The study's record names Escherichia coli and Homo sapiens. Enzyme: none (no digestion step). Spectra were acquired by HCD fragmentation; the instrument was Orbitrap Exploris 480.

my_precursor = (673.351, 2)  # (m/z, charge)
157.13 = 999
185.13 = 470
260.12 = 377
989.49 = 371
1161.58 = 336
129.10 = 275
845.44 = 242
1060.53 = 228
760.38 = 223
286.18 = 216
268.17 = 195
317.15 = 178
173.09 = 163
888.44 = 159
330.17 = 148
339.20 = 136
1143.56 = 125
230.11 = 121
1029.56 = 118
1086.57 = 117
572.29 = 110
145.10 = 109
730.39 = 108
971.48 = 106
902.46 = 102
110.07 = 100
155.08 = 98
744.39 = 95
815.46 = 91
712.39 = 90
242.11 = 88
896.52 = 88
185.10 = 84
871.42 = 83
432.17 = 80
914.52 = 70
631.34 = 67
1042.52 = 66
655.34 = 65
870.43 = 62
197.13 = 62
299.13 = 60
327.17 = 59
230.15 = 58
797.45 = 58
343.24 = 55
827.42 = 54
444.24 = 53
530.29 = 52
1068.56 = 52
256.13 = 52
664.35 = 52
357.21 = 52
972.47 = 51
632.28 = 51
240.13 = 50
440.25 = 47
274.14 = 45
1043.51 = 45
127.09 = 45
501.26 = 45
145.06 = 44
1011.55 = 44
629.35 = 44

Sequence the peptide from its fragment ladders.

The precursor appears at m/z 673.351 with charge 2+; its neutral mass is 1344.687 Da.

Series: y; read from: C-terminus; start: water plus a proton (19.018):
y? 260.12: +241.10 = a gap (residues unknown)
y? 317.15: +57.03 = G
y? 432.17: +115.02 = D
y? 632.28: +200.11 = possibly L/I + S, or T + V (order not shown)
y? 760.38: +128.10 = K
y? 888.44: +128.06 = Q
y? 989.49: +101.05 = T
y? 1060.53: +71.04 = A
y? 1161.58: +101.05 = T
From the final y ion to the full peptide (MH+): 184.11 = possibly A + L/I (order not shown)

Here is the b series, read from the N-terminus and starting from a proton (1.007):
b2 185.13: +184.12 = possibly A + L/I (order not shown)
b3 286.18: +101.05 = T
b4 357.21: +71.03 = A
b? 815.46: +458.25 = a gap (residues unknown)
b? 914.52: +99.06 = V
b? 1029.56: +115.04 = D
b? 1086.57: +57.01 = G
Going from the last b ion to the whole peptide (MH+ minus water): 241.11 = a gap (residues unknown)

From b 815.46, y 632.28 and the neutral mass: 101.04 = T

Combined: [184.12]TATQKTVDG[241.10]. These steps give only the mass of each gap.

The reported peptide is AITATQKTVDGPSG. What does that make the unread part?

AI weighs 184.121, for the gap of 184.12.
PSG weighs 241.106, for the gap of 241.10.
Peptide mass: 1344.689 Da (calculated).

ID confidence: confident
Explained peaks: {"y3": 260.12, "y4": 317.15, "y5": 432.17, "y7": 632.28, "y8": 760.38, "y9": 888.44, "y10": 989.49, "y11": 1060.53, "y12": 1161.58, "b2": 185.13, "b3": 286.18, "b4": 357.21, "b8": 815.46, "b9": 914.52, "b10": 1029.56, "b11": 1086.57, "y2-H2O": 145.06, "y3-H2O": 242.11, "y4-H2O": 299.13, "y9-H2O": 870.43, "y9-NH3": 871.42, "y10-H2O": 971.48, "y10-NH3": 972.47, "y11-H2O": 1042.52, "y12-H2O": 1143.56, "b3-H2O": 268.17, "b4-H2O": 339.20, "b5-H2O": 440.25, "b8-H2O": 797.45, "b9-H2O": 896.52, "b10-H2O": 1011.55, "b11-H2O": 1068.56, "a2": 157.13, "parent-H2O++": 664.35, "internal-GP-CO": 127.09, "internal-TA-CO": 145.10, "internal-GP": 155.08, "internal-TA": 173.09, "internal-TQ": 230.11, "internal-KT": 230.15, "internal-TAT-H2O": 256.13, "internal-TAT": 274.14, "internal-KTVD": 444.24}